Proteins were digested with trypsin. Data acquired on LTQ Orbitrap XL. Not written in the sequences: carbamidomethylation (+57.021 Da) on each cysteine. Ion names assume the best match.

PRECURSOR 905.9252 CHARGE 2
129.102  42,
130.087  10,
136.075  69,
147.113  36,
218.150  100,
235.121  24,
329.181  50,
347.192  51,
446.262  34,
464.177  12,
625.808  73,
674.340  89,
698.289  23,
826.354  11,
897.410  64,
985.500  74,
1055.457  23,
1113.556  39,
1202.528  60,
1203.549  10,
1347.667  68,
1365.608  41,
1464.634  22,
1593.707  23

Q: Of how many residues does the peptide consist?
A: Length: 16 residues.

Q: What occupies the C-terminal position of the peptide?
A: K, that is, lysine.

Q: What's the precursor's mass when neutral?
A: By the relation M = (m/z − 1.00728) × 2, M is 1809.836 Da.

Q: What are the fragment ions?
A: 218.150: y2, 674.340: y12++, 985.500: y9, 625.808: y11++, 136.075: imm(Y), 1347.667: y12, 897.410: parent-NH3++, 1202.528: b11, 347.192: y3, 329.181: y3-H2O, 129.102: y1-H2O, 1365.608: b12, 1113.556: y10, 147.113: y1, 446.262: y4, 235.121: internal PH, 1593.707: b14, 1055.457: b10, 698.289: b6, 1464.634: b13, 464.177: b4, 826.354: b7, 130.087: y1-NH3

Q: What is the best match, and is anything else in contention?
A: {"YGENPHQSAAFYVEAK": "almost certain"}

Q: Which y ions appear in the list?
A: y1, y2, y3, y4, y9, y10, y11 and y12.

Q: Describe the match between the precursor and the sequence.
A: m/z (calc) = 905.9234; error = +2.0 ppm.

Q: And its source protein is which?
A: Bifunctional purine biosynthesis protein PurH (purH, Q88DK3), residues 229 to 244.